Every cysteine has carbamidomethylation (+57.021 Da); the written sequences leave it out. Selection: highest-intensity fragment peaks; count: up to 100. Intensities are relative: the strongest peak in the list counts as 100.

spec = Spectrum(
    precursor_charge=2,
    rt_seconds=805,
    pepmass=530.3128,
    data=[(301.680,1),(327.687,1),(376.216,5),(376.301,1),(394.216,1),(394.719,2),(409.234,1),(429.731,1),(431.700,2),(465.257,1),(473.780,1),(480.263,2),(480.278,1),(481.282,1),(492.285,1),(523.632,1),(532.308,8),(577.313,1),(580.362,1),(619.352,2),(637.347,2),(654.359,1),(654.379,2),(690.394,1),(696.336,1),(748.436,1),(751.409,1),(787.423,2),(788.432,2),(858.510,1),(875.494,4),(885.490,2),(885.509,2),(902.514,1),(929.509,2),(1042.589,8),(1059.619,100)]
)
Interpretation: LAAPARPAHR [90%]
PTMs: none | Theoretical neutral mass: 1058.6097 Da | Backbone bonds with an ion: 4 of 9 | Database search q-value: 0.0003 | Precursor neutral mass: 1058.611 Da
Peaks accounted for: 394.216 y_7-NH3^2+; 429.731 y_8-NH3^2+; 465.257 y_9-NH3^2+; 480.263 y_4; 580.362 b_6; 619.352 y_5-NH3; 748.436 b_8; 787.423 y_7-NH3; 875.494 y_8; 885.509 b_9; 929.509 y_9-NH3; 1059.619 parent

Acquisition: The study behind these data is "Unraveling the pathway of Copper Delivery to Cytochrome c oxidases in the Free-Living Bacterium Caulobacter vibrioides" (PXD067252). The analysed material came from Caulobacter vibrioides NA1000. Sample conditions: strain: NA1000; material: whole cells. enzyme=trypsin. Instrument of acquisition: timsTOF Pro.